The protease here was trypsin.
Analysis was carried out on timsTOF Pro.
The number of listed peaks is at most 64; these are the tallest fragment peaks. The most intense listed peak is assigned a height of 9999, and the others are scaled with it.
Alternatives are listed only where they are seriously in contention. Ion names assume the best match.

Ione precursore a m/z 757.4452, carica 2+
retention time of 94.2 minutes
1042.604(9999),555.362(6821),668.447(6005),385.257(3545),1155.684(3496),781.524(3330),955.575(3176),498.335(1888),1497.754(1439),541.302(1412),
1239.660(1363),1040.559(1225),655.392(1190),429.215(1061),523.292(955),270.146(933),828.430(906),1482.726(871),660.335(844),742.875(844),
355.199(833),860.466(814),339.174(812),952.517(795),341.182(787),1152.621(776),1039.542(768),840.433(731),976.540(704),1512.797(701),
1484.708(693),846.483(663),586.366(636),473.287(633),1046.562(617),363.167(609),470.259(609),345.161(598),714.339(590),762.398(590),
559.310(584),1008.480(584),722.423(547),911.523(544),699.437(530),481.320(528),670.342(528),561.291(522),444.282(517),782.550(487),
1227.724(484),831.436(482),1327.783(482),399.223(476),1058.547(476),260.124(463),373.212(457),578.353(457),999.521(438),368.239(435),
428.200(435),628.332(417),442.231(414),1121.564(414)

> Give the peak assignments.
- y9, 1042.604
- y5, 555.362
- y6, 668.447
- y3, 385.257
- y10, 1155.684
- y7, 781.524
- y8, 955.575
- y4, 498.335
- b6-H2O, 541.302
- y12-H2O++, 655.392
- b3-H2O, 270.146
- b8-H2O, 828.430
- b4-H2O, 341.182
- b6, 559.310
- y4-NH3, 481.320
- y12, 1327.783
- internal STA, 260.124
- internal STAL, 373.212
- y10++, 578.353

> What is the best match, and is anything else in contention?
1) VSTALSC(+71.04)LLGLPLR	almost certain, 99%

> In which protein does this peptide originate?
RNA 3'-terminal phosphate cyclase (RTCA, O00442), residues 22 to 35.